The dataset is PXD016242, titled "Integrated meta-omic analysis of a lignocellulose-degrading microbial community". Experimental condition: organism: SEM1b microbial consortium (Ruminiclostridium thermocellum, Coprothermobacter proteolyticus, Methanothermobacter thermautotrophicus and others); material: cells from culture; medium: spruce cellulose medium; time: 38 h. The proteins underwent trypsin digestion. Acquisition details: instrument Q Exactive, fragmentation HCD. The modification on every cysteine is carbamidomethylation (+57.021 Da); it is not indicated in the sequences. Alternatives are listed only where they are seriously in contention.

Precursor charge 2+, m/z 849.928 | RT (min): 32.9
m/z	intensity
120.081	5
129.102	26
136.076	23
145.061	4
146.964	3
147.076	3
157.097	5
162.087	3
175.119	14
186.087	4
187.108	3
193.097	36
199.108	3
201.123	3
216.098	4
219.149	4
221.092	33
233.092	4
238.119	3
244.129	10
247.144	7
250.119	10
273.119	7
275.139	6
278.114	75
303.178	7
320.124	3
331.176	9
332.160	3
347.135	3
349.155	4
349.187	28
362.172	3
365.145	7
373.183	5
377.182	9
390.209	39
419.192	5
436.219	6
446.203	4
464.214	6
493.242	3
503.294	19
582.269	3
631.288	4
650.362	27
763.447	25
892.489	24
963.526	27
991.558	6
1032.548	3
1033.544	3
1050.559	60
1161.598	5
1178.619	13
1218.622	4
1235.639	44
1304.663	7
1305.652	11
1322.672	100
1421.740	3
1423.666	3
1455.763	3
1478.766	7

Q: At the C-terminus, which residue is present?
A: Arginine [R].

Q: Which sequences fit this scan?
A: {"GYGVSGQSAELFISQR": "high, 99%"}

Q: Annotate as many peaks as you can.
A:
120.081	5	imm. F
129.102	26	internal GV-CO
136.076	23	imm. Y
145.061	4	internal SG
146.964	3	?
147.076	3	?
157.097	5	internal GV
162.087	3	?
175.119	14	y1
186.087	4	internal GQ
187.108	3	internal VS
193.097	36	a2
199.108	3	?
201.123	3	internal IS
216.098	4	internal QS
219.149	4	?
221.092	33	b2
233.092	4	?
238.119	3	?
244.129	10	internal GVS
247.144	7	?
250.119	10	a3
273.119	7	internal SGQ
275.139	6	?
278.114	75	b3
303.178	7	y2
320.124	3	?
331.176	9	?
332.160	3	?
347.135	3	?
349.155	4	?
349.187	28	a4
362.172	3	?
365.145	7	?
373.183	5	y3-NH3
377.182	9	b4
390.209	39	y3
419.192	5	?
436.219	6	a5
446.203	4	b5-H2O
464.214	6	b5
493.242	3	?
503.294	19	y4
582.269	3	?
631.288	4	b7-H2O
650.362	27	y5
763.447	25	y6
892.489	24	y7
963.526	27	y8
991.558	6	?
1032.548	3	y9-H2O
1033.544	3	y9-H2O M+1
1050.559	60	y9
1161.598	5	y10-NH3
1178.619	13	y10
1218.622	4	y11-NH3
1235.639	44	y11
1304.663	7	y12-H2O
1305.652	11	y12-NH3
1322.672	100	y12
1421.740	3	y13
1423.666	3	?
1455.763	3	?
1478.766	7	y14